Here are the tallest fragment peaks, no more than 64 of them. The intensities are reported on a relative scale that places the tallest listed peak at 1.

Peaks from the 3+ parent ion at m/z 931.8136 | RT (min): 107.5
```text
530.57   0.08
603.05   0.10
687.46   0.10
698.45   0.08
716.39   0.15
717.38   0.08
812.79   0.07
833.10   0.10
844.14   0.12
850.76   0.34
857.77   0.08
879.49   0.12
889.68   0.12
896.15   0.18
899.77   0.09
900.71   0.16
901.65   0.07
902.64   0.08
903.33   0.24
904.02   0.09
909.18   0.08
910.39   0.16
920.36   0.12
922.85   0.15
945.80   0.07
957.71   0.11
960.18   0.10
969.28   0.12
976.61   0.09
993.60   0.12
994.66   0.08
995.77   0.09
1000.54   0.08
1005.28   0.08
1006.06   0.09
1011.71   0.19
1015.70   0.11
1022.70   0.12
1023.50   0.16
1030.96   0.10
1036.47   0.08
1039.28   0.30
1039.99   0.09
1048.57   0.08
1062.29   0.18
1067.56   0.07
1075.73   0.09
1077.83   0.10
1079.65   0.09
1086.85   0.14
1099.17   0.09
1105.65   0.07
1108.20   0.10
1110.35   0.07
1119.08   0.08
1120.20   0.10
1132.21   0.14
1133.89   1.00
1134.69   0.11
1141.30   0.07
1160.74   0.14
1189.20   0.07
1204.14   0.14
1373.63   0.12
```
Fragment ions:
- 530.57: y3 +GPK[+229.1629]
- 716.39: y5 +GE
- 879.49: y6 +Y
- 993.60: y7 +N
- 902.64: y14^2
- 960.18: y15^2 +N[+0.9840]
- 1039.99: b15^2
- 698.45: y5-H2O
- 717.38: y5 13C
- 994.66: y7 13C
Best candidate: [+229.1629]-THFFLN[+0.9840]AGNLC[+125.0477]NLNYGEGPK[+229.1629]
Probability correct: 20%
Next best: [+229.1629]-THFFLNAGN[+0.9840]LC[+125.0477]NLNYGEGPK[+229.1629] 15%; [+229.1629]-THFFLNAGNLC[+125.0477]NLNYGEGPK[+229.1629] via the M+1 peak 15%; [+229.1629]-THFFLNAGNLC[+125.0477]N[+0.9840]LNYGEGPK[+229.1629] 15%
Neutral mass: 2792.419 Da

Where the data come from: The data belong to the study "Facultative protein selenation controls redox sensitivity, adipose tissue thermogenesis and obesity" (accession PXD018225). The sample derives from Mus musculus. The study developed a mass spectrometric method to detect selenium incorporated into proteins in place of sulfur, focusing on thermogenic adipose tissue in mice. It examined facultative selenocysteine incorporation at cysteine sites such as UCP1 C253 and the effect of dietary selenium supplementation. Enzyme used for proteolysis: trypsin. Acquisition: CID on LTQ Orbitrap Velos. Fragment masses are of low resolution, good to about 0.5 m/z.